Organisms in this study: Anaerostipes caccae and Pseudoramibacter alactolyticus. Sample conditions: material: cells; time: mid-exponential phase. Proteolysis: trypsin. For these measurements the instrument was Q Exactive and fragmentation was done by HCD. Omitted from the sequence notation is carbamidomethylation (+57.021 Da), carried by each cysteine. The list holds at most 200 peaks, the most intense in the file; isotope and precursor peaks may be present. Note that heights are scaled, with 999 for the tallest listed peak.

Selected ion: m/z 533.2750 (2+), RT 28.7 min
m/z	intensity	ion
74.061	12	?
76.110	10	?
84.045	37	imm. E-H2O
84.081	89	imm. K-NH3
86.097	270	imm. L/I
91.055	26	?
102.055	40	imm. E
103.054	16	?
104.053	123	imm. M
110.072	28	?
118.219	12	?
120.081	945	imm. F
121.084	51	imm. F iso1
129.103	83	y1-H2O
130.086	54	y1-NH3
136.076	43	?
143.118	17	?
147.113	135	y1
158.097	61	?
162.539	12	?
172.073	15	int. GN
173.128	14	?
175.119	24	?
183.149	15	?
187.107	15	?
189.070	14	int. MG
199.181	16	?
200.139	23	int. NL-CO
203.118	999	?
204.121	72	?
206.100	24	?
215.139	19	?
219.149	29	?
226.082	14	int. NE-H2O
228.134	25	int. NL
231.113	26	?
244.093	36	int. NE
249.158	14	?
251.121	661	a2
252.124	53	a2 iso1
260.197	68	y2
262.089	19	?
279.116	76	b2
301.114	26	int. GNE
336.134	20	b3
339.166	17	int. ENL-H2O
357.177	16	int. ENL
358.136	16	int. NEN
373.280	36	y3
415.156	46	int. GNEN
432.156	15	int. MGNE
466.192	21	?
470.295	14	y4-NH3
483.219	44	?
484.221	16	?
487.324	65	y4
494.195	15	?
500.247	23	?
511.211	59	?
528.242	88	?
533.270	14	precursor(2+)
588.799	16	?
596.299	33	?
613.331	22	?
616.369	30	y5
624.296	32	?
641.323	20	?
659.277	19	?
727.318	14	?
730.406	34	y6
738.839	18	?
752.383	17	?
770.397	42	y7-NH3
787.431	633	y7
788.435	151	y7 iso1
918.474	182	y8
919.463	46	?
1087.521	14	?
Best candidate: FMGNENLLK
Conf.: 99%
PTMs: none
Molecular formula: C47H76N12O14S
Monoisotopic mass: 1064.5325 Da
Error: +2.8 ppm
Matched intensity: 67%
Source protein: HPt domain-containing protein (ANACAC_00846, B0MBB9)
Protein positions: 21-29
Stretches of unproven order: none